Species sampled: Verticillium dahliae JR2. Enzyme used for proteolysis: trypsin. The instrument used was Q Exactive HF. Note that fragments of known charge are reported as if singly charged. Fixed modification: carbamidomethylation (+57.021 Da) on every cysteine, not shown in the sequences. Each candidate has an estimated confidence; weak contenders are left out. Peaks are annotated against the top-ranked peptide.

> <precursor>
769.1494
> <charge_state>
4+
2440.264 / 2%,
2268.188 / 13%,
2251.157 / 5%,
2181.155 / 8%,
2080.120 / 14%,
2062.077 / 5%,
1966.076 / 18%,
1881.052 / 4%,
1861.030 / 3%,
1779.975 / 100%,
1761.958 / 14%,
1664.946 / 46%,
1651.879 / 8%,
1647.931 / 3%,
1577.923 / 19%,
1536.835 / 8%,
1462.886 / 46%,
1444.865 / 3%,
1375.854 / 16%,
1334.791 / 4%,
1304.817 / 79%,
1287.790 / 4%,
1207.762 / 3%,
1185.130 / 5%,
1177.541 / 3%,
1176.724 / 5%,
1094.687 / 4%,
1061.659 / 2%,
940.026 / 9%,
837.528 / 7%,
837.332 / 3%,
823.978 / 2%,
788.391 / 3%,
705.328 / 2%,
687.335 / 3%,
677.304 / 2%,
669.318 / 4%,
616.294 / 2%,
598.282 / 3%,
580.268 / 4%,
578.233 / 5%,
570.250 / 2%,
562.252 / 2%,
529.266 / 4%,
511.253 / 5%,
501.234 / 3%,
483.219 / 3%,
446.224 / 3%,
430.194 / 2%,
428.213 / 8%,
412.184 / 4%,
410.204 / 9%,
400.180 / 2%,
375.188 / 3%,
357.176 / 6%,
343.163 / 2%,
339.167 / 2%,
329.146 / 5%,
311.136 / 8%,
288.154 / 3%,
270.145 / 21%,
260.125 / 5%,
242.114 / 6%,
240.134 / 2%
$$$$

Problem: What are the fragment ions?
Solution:
int. SAT-H2O: 242.114
int. SAT: 260.125
b3-H2O+: 270.145
b3+: 288.154
b4-H2O+: 357.176
b4+: 375.188
b5-H2O+: 428.213
b5+: 446.224
b6-H2O+: 529.266
b7-H2O+: 616.294
b8-H2O+: 687.335
b9-H2O+: 788.391
y16-H2O++: 823.978
y8+: 837.528
y18++: 940.026
y10+: 1094.687
b13-H2O+: 1177.541
y23++: 1185.130
y11+: 1207.762
y12-NH3+: 1287.790
y12+: 1304.817
y13+: 1375.854
y14-H2O+: 1444.865
y14+: 1462.886
y15+: 1577.923
y16-NH3+: 1647.931
y16+: 1664.946
y17-H2O+: 1761.958
y17+: 1779.975
y18-H2O+: 1861.030
y19+: 1966.076
y20+: 2080.120
y21+: 2181.155
y22-NH3+: 2251.157
y22+: 2268.188
y24+: 2440.264

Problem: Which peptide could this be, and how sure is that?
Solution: {"STVSATSATSTNSVDSDSAPITRPGLGLRPK": "99%"}